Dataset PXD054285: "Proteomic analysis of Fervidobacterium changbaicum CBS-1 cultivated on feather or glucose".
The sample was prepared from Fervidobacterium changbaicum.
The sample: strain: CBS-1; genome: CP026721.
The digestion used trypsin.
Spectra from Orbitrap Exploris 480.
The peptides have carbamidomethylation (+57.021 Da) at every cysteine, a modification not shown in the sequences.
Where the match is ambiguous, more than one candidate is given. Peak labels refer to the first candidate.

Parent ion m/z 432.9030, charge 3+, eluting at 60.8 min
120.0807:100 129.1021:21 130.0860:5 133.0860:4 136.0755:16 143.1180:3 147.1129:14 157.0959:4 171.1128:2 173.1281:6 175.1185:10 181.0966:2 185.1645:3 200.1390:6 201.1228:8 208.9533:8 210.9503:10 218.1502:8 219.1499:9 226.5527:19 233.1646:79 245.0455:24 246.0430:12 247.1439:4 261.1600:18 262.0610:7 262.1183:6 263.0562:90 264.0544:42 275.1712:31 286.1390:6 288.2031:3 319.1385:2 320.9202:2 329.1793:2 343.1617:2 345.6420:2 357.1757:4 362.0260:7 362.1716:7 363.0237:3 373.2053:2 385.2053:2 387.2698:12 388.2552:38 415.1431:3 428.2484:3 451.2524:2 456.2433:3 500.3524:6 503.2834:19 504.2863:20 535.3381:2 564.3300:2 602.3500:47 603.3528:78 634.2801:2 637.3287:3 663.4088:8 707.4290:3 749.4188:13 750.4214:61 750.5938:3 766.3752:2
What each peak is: imm F at 120.08; imm Y at 136.08; y1 at 175.12; y2 at 288.20; y3 at 387.27; y4 at 500.35; b5 at 634.28; y5 at 663.41
Match: KDNFEYIVLR - 0.95
PTMs: none | Monoisotopic mass: 1295.6874 Da | Explained intensity: 17% | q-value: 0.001 | Taxon: Fervidobacterium changbaicum | Precursor neutral mass: 1295.687 Da | Order not shown by the fragments: K1-E5